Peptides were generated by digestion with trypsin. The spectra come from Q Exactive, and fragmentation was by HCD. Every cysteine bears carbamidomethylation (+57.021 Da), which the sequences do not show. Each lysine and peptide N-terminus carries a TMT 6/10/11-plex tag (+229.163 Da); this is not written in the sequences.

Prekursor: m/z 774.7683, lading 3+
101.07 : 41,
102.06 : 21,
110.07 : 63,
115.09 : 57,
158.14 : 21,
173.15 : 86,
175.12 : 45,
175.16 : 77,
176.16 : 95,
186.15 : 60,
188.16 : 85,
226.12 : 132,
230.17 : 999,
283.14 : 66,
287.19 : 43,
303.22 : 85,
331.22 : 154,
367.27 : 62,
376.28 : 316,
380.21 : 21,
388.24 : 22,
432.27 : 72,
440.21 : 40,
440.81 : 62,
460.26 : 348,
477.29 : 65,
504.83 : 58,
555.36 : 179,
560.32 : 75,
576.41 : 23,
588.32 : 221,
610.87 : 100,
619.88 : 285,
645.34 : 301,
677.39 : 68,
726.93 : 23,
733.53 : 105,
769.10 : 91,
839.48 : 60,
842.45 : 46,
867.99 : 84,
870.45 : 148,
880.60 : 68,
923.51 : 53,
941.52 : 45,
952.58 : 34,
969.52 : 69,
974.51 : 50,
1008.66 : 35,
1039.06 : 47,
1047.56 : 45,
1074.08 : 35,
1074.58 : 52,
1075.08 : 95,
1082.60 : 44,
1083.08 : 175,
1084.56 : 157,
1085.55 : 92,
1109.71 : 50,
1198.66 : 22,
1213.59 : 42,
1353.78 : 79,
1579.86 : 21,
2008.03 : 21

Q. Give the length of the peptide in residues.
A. It contains 14 residues.

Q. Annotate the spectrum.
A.
230.17,cleaved tag
460.26,b2
376.28,y1
645.34,b4
619.88,y6^2
588.32,b3
555.36,y5^2
331.22,b1
870.45,b6
226.12,internal PQ
733.53,y2
610.87,y6-18^2
769.10,precursor-17^3
303.22,a1
867.99,y11^2
1353.78,y7
560.32,a3
432.27,a2
969.52,b7
677.39,y7^2
880.60,y3
283.14,internal QGP
440.81,y3^2
367.27,y2^2
839.48,y10^2
504.83,y4^2
923.51,y12-17^2
1109.71,y5
842.45,a6
941.52,a7
1213.59,b9
101.07,imm(Q)
440.21,internal PQVD
1008.66,y4
726.93,y8^2
102.06,imm(E)

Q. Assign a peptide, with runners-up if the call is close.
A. TEQGPQVDETQFKK
Match confidence: 99%

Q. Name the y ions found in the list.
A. y1, y2, y3, y4, y5, y6, y7, y8, y10 and y11.